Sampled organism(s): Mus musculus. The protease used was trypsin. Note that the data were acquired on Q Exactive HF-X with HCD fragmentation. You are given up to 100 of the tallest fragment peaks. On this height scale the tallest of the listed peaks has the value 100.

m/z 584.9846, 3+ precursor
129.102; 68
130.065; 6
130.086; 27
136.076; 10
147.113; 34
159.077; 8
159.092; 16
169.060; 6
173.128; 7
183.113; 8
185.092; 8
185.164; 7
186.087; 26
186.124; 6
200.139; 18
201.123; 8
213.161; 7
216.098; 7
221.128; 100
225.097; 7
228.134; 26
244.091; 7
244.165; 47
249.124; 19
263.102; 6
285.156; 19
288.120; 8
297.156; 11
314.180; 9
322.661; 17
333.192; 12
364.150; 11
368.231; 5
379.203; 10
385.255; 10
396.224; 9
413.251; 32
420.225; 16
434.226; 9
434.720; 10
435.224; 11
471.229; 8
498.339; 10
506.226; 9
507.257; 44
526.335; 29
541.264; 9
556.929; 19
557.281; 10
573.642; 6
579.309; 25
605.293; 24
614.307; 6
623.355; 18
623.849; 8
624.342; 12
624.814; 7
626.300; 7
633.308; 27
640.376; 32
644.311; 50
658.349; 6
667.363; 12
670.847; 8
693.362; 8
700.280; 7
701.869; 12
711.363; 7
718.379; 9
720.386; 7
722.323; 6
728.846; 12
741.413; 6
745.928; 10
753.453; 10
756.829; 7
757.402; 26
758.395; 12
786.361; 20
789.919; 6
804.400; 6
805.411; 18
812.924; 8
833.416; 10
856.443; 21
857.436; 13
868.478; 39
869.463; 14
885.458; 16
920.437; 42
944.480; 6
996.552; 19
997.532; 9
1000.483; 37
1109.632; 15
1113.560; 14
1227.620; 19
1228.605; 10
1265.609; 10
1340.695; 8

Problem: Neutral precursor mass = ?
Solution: 1751.932 Da, calculated as (m/z − 1.00728) × 3.

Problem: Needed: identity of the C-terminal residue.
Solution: Lysine [K].

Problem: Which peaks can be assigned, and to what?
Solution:
  129.10 y1-H2O
  130.09 y1-NH3
  147.11 y1
  159.09 imm. W
  185.16 internal-VI-CO
  186.09 internal-GQ
  186.12 b2
  200.14 internal-QV-CO
  213.16 internal-VI
  216.10 internal-DQ-CO
  225.10 internal-HS
  228.13 internal-QV
  244.09 internal-DQ
  285.16 internal-GQV
  297.16 b3-NH3
  314.18 b3
  322.66 y5++
  333.19 y2
  368.23 b7-H2O++
  379.20 y6++
  385.26 a4
  396.22 b4-NH3
  413.25 b4
  420.23 y3
  434.23 y7-H2O++
  434.72 y7-NH3++
  498.34 a5
  507.26 y4
  526.34 b5
  557.28 y9++
  579.31 precursor-NH3+++
  614.31 y10++
  623.36 b6-NH3
  623.85 b11++
  626.30 y5-H2O
  640.38 b6
  644.31 y5
  658.35 b12-H2O++
  667.36 b12++
  670.85 y11++
  701.87 b13-H2O++
  720.39 y12++
  753.45 b7
  757.40 y6
  804.40 y14-NH3++
  812.92 y14++
  868.48 b8
  885.46 y7
  996.55 b9
  1000.48 y8
  1109.63 b10
  1113.56 y9
  1227.62 y10
  1340.70 y11

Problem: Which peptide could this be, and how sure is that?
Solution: KGQVINLDQLHSSWK
Confidence: 99%
Competing matches: -

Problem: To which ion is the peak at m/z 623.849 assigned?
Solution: The annotation at m/z 623.849 is b11++, which stands for the first 11 residues (KGQVINLDQLH), charge 2+.